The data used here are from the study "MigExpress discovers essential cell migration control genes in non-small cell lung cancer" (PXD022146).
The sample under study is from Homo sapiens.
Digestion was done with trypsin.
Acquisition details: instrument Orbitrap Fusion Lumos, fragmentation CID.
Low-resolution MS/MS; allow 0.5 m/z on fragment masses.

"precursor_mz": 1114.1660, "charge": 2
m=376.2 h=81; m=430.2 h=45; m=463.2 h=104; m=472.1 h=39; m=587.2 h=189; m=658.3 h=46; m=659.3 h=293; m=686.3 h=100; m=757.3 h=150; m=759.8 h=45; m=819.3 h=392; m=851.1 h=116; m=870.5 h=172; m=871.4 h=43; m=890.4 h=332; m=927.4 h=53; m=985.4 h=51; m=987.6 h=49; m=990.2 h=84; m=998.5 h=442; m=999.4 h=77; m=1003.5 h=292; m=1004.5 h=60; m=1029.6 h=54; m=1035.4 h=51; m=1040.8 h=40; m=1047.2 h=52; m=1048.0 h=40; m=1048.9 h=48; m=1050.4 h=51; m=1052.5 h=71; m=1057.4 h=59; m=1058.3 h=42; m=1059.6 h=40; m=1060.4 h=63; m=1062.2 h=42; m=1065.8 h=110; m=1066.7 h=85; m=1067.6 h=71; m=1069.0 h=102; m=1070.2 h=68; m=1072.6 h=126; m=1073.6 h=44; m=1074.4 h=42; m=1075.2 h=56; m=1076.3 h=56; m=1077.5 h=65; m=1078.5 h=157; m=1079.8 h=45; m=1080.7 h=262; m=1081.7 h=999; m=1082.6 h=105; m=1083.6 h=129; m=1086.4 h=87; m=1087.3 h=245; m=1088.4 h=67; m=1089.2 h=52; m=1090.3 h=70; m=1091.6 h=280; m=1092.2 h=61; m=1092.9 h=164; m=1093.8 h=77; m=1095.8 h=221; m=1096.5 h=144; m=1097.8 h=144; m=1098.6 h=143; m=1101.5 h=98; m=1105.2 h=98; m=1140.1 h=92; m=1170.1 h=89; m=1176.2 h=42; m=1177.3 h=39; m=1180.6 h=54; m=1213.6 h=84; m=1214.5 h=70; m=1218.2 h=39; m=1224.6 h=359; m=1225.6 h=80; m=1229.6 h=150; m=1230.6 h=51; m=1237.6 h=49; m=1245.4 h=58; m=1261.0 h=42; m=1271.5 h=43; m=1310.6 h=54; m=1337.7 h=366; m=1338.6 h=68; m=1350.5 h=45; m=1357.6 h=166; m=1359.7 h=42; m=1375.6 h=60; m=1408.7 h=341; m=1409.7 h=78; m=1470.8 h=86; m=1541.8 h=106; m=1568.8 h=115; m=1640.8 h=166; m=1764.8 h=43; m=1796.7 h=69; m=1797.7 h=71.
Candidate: [TMT6plex]-LEDVALQILLAC[Carbamidomethyl]PVSK[TMT6plex] - high
PTMs: a TMT 6/10/11-plex tag on the N-terminus, carbamidomethylation on C12 and a TMT 6/10/11-plex tag on K16; Molecular formula: C95[13C]8H177N21[15N]2O28S; Intensity explained: 44%; Bonds covered: 12 of 15; Protein: Leucine-rich PPR motif-containing protein, mitochondrial (LRPPRC, P42704); Observed mass: 2226.317 Da
Labelled peaks:
376.2 → y(1)+
463.2 → y(2)+
659.3 → y(4)+
819.3 → y(5)+
890.4 → y(6)+
1003.5 → y(7)+
1229.6 → y(9)+
1357.6 → y(10)+
1470.8 → y(11)+
1541.8 → y(12)+
1640.8 → y(13)+
472.1 → b(2)+
587.2 → b(3)+
686.3 → b(4)+
757.3 → b(5)+
870.5 → b(6)+
998.5 → b(7)+
1224.6 → b(9)+
1337.7 → b(10)+
1408.7 → b(11)+
1568.8 → b(12)+
1764.8 → b(14)+
985.4 → y(7)-H2O+
658.3 → a(4)+
1105.2 → precursor-H2O++
871.4 → b(6)+ isotope
999.4 → b(7)+ isotope
1004.5 → y(7)+ isotope
1225.6 → b(9)+ isotope
1230.6 → y(9)+ isotope
1338.6 → b(10)+ isotope
1409.7 → b(11)+ isotope